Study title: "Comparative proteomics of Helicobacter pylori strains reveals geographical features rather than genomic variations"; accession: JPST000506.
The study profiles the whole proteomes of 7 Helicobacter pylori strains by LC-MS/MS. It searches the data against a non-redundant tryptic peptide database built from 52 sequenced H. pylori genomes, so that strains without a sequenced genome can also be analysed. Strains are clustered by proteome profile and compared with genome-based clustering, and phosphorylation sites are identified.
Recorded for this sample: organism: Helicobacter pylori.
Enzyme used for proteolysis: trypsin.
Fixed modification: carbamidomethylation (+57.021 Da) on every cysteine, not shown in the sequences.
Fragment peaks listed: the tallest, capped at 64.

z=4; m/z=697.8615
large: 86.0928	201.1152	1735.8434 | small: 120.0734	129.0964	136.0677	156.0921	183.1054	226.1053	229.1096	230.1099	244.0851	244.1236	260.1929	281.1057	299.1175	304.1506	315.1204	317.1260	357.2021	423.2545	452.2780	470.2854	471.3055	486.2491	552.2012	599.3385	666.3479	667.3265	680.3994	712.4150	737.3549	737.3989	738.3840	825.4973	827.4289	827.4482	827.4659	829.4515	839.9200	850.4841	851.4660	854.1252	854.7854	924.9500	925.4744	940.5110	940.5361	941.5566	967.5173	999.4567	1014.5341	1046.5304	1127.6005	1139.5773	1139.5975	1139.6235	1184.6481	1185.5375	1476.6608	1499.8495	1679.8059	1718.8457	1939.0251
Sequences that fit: {"DILDKIELIGNENHGLYLADQ(+0.98)YIK": "55%", "DILDKIELIGNEN(+0.98)HGLYLADQYIK": "10%", "DILDKIELIGN(+0.98)ENHGLYLADQYIK": "10%"}
Same sequence; the site is what is uncertain.
Measured neutral mass: 2787.417 Da
Assigned peaks (best match): 260.1929 y2 | 423.2545 y3 | 667.3265 y5 | 680.3994 b6-H2O | 827.4482 b7 | 839.9200 y14++ | 851.4660 y7 | 854.1252 y22+++ | 924.9500 y16++ | 940.5361 b8 | 1014.5341 y8 | 1127.6005 y9 | 1735.8434 y15